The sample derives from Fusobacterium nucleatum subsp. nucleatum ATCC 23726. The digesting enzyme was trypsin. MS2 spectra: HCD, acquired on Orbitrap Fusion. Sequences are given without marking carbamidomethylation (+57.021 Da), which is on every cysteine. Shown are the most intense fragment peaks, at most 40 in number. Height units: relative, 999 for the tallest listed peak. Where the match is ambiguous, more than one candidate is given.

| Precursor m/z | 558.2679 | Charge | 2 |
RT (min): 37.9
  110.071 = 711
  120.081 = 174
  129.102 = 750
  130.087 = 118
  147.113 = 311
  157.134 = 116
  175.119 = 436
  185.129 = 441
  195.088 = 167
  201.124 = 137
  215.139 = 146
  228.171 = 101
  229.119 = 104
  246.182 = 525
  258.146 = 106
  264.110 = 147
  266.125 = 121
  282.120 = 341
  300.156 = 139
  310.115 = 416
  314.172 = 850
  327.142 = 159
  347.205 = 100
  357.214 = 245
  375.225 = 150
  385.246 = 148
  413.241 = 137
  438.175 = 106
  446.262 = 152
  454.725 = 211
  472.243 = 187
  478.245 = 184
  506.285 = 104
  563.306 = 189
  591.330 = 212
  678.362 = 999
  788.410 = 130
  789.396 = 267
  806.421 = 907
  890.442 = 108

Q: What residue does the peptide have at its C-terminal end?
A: Arginine, symbol R.

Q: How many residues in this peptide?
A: Length: 10 residues.

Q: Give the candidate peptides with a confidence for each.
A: DGHQSLMATR [0.99]

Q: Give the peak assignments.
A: 175.119 is y1 | 347.205 is y3 | 478.245 is y4 | 591.330 is y5 | 678.362 is y6 | 806.421 is y7 | 472.243 is y8++ | 310.115 is b3 | 438.175 is b4 | 788.410 is y7-H2O | 789.396 is y7-NH3 | 282.120 is a3 | 195.088 is internal-GH | 201.124 is internal-SL | 266.125 is internal-HQ | 110.071 is Imm-H

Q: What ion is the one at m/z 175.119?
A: The peak at m/z 175.119 is y1: the last residue (R), charge 1+.

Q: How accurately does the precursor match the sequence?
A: Theory gives m/z 558.2667; the error is then +2.1 ppm.

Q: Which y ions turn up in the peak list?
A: y1, y3, y4, y5, y6, y7 and y8.

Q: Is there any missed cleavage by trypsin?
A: None were missed.